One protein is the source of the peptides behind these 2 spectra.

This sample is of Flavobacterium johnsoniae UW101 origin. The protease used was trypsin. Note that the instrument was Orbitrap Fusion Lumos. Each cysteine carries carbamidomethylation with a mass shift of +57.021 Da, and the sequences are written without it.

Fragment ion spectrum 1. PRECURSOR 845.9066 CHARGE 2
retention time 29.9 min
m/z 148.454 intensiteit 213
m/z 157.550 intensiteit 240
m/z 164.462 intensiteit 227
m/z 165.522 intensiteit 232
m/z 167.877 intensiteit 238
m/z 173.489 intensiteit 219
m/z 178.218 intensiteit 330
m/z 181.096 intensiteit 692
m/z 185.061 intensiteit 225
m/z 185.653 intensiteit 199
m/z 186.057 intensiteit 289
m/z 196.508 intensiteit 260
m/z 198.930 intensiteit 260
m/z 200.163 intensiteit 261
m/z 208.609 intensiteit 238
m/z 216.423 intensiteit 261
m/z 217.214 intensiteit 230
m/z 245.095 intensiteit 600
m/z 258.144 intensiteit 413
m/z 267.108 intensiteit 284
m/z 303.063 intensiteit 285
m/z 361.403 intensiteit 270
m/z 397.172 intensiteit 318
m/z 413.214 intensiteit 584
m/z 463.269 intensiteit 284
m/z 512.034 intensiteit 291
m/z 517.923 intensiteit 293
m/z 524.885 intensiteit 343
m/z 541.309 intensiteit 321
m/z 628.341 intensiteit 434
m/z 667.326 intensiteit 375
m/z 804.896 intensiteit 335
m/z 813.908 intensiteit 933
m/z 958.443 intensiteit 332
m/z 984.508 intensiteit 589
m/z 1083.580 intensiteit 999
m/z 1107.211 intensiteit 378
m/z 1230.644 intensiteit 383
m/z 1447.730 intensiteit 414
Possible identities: {"M(ox)PTDFVDQLSKHEK": 0.99}
Annotated peaks: y3 at 413.214; y4 at 541.309; y5 at 628.341; y8 at 984.508; y9 at 1083.580; y10 at 1230.644; b2 at 245.095; y2-18 at 258.144; b2-64 at 181.096; b4-64 at 397.172; precursor-64(2+) at 813.908

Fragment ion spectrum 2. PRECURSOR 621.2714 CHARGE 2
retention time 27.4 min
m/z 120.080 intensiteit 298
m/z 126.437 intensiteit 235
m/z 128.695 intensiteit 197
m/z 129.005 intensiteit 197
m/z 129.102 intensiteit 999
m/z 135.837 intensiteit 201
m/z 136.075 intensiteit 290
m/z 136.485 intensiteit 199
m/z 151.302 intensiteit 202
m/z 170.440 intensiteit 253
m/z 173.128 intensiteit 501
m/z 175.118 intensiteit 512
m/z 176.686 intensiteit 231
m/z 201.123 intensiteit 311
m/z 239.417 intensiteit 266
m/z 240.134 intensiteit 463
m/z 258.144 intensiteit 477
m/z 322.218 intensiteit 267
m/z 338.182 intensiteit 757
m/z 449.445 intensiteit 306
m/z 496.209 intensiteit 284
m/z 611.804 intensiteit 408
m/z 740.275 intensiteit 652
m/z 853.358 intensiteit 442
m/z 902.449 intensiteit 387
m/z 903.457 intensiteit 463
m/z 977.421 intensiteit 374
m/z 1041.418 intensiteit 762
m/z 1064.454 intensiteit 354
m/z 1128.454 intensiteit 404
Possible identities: {"ISGMIDESM(ox)DK": 0.99}
Annotated peaks: y4 at 496.209; y6 at 740.275; y7 at 853.358; y9 at 1041.418; y10 at 1128.454; b2 at 201.123; b3 at 258.144; y1-18 at 129.102; y9-64 at 977.421; y10-64 at 1064.454; b3-18 at 240.134; a2 at 173.128

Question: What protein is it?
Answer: Zinc metalloprotease (Fjoh_1159, A5FKS9).

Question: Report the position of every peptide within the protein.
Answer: ISGMIDESMDK (72-82), MPTDFVDQLSKHEK (198-211).

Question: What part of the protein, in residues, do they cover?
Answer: 6% of the protein: 25 of 447 residues.